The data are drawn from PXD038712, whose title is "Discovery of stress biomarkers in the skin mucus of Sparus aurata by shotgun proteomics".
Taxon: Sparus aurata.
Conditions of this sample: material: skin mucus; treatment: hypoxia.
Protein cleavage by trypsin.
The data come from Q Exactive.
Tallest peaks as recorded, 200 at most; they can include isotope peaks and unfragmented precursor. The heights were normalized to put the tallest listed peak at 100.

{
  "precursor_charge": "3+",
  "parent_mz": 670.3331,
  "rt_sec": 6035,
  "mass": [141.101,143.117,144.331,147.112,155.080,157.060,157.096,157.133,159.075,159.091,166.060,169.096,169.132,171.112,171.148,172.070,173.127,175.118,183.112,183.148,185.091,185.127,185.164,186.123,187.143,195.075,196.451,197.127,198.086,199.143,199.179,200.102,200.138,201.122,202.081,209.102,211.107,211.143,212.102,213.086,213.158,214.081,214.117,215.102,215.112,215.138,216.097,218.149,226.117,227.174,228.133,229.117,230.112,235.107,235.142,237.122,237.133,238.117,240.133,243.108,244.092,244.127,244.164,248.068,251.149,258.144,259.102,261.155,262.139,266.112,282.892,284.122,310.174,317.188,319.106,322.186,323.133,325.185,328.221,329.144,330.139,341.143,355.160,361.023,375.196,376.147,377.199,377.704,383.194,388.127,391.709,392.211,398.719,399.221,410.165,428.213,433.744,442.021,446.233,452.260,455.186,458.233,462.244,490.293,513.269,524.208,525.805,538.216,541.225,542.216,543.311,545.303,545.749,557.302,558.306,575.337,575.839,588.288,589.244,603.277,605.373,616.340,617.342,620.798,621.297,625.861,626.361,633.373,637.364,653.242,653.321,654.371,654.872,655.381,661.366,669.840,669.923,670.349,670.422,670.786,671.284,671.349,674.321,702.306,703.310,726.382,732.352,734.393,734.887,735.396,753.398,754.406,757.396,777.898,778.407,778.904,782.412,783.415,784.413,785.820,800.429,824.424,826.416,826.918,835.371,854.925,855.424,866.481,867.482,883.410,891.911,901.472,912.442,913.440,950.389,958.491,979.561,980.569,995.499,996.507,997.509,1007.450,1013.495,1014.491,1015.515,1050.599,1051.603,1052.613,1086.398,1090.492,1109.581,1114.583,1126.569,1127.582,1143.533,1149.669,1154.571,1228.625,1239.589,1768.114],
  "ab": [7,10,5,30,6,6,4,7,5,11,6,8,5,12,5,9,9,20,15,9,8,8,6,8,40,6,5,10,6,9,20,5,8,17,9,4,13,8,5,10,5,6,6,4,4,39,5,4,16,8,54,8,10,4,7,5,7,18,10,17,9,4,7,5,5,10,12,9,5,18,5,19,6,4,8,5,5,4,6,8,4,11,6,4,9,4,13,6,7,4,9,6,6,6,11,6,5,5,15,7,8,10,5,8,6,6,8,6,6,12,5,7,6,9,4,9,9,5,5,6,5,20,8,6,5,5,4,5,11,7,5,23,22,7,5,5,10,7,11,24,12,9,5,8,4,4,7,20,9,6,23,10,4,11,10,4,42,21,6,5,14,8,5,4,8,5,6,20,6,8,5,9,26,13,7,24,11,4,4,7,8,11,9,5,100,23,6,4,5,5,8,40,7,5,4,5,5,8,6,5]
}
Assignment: (pyro)-QTAGNSC(cam)GTVALLHAVANNK (very high)
Matched intensity: 28%; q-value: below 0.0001; Species: Sparus aurata; Stretches of unproven order: Q1-T2
Ions assigned: 147.112 -> y(1), 185.091 -> a(2), 195.075 -> b(2)-H2O, 212.102 -> int TAG-H2O, 213.086 -> b(2), 230.112 -> int TAG, 240.133 -> int GTV-H2O, 243.108 -> int AGN, 244.127 -> y(2)-NH3, 258.144 -> int GTV, 259.102 -> int GNS, 261.155 -> y(2), 266.112 -> b(3)-H2O, 284.122 -> b(3), 319.106 -> int C(cam)GT, 322.186 -> int LHA, 323.133 -> b(4)-H2O, 330.139 -> int AGNS, 341.143 -> b(4), 375.196 -> y(3), 377.199 -> y(7)^2+, 377.704 -> y(7)^2+ iso1, 433.744 -> y(8)^2+, 446.233 -> y(4), 455.186 -> b(5), 524.208 -> b(6)-H2O, 525.805 -> y(10)^2+, 542.216 -> b(6), 545.303 -> y(5), 575.337 -> y(11)^2+, 575.839 -> y(11)^2+ iso1, 616.340 -> y(6), 617.342 -> y(6) iso1, 625.861 -> y(12)^2+, 626.361 -> y(12)^2+ iso1, 654.371 -> y(13)^2+, 654.872 -> y(13)^2+ iso1, 734.393 -> y(14)^2+, 753.398 -> y(7), 754.406 -> y(7) iso1, 777.898 -> y(15)^2+, 826.416 -> y(16)-NH3^2+, 826.918 -> y(16)-NH3^2+ iso1, 854.925 -> y(17)-NH3^2+, 855.424 -> y(17)-NH3^2+ iso1, 866.481 -> y(8), 867.482 -> y(8) iso1, 979.561 -> y(9), 980.569 -> y(9) iso1, 1050.599 -> y(10), 1051.603 -> y(10) iso1, 1052.613 -> y(10) iso2, 1149.669 -> y(11)